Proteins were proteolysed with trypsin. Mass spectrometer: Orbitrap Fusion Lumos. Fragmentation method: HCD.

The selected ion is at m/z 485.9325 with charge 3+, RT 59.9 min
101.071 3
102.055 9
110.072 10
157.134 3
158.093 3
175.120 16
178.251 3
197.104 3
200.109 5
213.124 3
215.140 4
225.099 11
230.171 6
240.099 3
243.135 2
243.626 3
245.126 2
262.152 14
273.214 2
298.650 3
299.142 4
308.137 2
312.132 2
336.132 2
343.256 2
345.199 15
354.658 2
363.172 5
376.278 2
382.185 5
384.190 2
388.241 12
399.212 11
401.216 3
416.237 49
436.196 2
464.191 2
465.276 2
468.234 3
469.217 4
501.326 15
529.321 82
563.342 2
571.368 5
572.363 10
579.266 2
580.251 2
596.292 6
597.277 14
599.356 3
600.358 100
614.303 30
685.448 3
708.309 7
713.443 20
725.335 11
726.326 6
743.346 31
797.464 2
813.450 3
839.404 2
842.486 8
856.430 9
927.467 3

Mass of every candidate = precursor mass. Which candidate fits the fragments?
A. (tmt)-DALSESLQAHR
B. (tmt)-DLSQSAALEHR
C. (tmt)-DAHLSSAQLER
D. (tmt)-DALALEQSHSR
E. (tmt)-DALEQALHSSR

Best fit: D
The counts of b and y ions that match are 5 for A, 2 for B, 3 for C, 15 for D and 7 for E.

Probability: 99%
Peaks accounted for: immonium Q 101.071, immonium E 102.055, immonium H 110.072, y1-NH3 158.093, y1 175.120, internal SH-CO 197.104, y3++ 200.109, internal LE-CO 215.140, internal SH 225.099, intact tag 230.171, internal LE 243.135, y4++ 243.626, y2-NH3 245.126, y2 262.152, y5-H2O++ 298.650, y5-NH3++ 299.142, internal SHS 312.132, b1 345.199, y6-H2O++ 363.172, y3-NH3 382.185, a2 388.241, y3 399.212, b2 416.237, y4-H2O 468.234, y4-NH3 469.217, a3 501.326, b3 529.321, a4 572.363, y5-H2O 596.292, y5-NH3 597.277, b4 600.358, y5 614.303, a5 685.448, b5 713.443, y6-H2O 725.335, y6-NH3 726.326, y6 743.346, y7-NH3 839.404, b6 842.486, y7 856.430, y8 927.467